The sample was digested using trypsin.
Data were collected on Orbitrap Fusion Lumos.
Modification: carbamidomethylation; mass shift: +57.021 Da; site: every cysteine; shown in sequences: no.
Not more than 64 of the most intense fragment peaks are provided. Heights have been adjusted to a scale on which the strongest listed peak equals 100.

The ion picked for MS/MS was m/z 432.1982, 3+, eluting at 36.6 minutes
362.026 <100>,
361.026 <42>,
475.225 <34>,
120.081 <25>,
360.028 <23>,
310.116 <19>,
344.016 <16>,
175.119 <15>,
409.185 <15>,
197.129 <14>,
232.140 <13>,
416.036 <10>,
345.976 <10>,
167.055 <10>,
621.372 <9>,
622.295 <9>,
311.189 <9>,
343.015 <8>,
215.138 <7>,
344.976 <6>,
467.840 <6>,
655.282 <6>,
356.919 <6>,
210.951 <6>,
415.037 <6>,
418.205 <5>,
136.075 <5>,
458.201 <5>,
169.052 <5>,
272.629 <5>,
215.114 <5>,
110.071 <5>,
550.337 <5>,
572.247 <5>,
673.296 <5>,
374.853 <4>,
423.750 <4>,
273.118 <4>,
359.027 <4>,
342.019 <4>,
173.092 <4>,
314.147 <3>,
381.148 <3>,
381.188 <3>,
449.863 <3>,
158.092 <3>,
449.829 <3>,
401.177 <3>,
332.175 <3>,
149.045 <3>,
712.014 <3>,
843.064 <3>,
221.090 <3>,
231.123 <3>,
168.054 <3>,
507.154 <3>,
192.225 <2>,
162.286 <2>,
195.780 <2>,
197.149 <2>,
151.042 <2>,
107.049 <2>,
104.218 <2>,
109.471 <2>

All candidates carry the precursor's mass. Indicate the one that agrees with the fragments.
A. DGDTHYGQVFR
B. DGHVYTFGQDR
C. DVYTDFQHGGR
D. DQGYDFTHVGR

B fits best.

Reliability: 0.99
Assignments: 110.071 = H immonium, 120.081 = F immonium, 136.075 = Y immonium, 158.092 = y1-NH3, 175.119 = y1, 273.118 = y2-NH3, 310.116 = b3, 381.188 = a4, 401.177 = y3-NH3, 409.185 = b4, 418.205 = y3, 458.201 = y4-NH3, 475.225 = y4, 572.247 = b5, 622.295 = y5, 655.282 = b6-H2O, 673.296 = b6